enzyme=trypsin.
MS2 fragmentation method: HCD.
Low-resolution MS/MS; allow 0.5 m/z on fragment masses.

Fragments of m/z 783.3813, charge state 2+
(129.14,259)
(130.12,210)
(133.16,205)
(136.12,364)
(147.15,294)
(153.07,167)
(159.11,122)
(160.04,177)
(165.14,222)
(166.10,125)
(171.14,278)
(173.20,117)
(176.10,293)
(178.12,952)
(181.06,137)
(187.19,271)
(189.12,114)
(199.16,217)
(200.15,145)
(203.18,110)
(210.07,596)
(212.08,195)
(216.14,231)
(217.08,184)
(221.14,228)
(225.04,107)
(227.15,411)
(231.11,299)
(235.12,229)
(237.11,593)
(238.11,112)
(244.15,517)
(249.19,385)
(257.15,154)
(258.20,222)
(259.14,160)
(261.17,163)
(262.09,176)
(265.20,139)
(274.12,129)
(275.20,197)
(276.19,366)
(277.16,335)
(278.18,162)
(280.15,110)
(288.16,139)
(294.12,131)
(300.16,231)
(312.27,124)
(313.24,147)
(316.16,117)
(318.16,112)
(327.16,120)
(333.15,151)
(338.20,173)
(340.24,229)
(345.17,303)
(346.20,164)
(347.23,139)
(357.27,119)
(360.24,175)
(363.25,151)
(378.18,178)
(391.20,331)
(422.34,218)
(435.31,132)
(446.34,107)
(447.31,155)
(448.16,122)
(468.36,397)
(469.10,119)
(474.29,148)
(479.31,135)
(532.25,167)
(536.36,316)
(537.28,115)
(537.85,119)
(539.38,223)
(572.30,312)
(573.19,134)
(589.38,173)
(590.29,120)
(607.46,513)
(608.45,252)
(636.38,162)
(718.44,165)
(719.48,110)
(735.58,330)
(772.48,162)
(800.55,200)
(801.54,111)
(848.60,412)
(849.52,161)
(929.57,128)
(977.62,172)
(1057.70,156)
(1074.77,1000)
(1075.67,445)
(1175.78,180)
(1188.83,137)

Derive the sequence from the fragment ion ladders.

The precursor, m/z 783.3813 with charge state 2+, has neutral mass 1564.748 Da.

Beginning at water plus a proton (19.018), read the y ions from the C-terminus:
y1 147.15: +128.13 = K/Q
y2 275.20: +128.05 = K/Q
y3 422.34: +147.14 = F
y4 536.36: +114.02 = N
y5 607.46: +71.10 = A
y6 735.58: +128.12 = K/Q
y7 848.60: +113.02 = L/I
y8 977.62: +129.02 = E
y9 1074.77: +97.15 = P
y10 1175.78: +101.01 = T
Gap between the last y ion and the whole peptide (MH+): 389.98 = residues left unassigned

b series from the N-terminal end, starting value H+ (1.007):
b? 244.15: +243.14 = a gap that could be D + K/Q, or E + N, or G + W, or R + S
b? 391.20: +147.05 = F
b? 589.38: +198.18 = a gap that could be P + T, or V + V
b? 718.44: +129.06 = E

So far the sequence reads (243.14 Da)FTPEL(K/Q)ANF(K/Q)(K/Q), with masses in place of the unread parts. L stands for leucine or isoleucine, which have the same mass.

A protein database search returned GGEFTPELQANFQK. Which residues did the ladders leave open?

Gap 243.14 -> GGE (243.086)
Total: 1564.752 Da calculated, 1564.748 Da from the precursor.

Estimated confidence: firm
Peak annotations: y9 = 1074.77, b3 = 244.15, y5 = 607.46, y9 13C = 1075.67, y7 = 848.60, b4 = 391.20, y6 = 735.58, y4 = 536.36, y1 = 147.15, y5 13C = 608.45, a3 = 216.14, y2-17 = 258.20, y3 = 422.34, y2 = 275.20, y10 = 1175.78, b6 = 589.38, y8 = 977.62, b7 = 718.44, y7 13C = 849.52, a4 = 363.25, b5-18 = 474.29, y9^2 = 537.85, y4 13C = 537.28